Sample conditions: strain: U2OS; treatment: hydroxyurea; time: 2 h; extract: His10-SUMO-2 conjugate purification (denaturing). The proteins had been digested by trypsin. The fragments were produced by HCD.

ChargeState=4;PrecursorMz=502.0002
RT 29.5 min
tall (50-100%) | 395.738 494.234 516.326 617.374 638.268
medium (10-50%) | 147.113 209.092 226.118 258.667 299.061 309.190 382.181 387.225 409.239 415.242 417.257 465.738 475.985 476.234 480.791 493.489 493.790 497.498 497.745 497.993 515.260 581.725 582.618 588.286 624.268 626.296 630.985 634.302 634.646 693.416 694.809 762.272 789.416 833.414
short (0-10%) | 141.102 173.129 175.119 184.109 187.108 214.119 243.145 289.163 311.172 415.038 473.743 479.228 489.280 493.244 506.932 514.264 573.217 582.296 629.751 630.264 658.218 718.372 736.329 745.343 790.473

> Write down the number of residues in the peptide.
It has 16 residues.

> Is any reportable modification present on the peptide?
Yes. Modification(s): carbamidomethylation on C5.

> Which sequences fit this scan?
NKEDC(cam)DERDLLTVNRK
Confidence: 0.99

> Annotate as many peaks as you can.
147.113 (y_1), 214.119 (int VN), 226.118 (b_2-NH3), 243.145 (b_2), 258.667 (y_4^2), 309.190 (y_5^2), 415.242 (y_10^3), 417.257 (y_3), 497.498 (p-H2O^4), 497.745 (p-NH3^4), 497.993 (p-NH3^4 isotope), 506.932 (y_12^3), 514.264 (int ERDL), 516.326 (y_4), 573.217 (b_9-NH3^2), 581.725 (b_9^2), 588.286 (y_14^3), 617.374 (y_5), 629.751 (b_10-NH3^2), 630.985 (y_15^3), 638.268 (b_10^2), 694.809 (b_11^2), 736.329 (b_12-H2O^2), 762.272 (b_6)

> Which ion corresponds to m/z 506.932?
m/z: 506.932 | Ion: y_12^3 | Description: the last 12 residues (CDERDLLTVNRK), charge 3+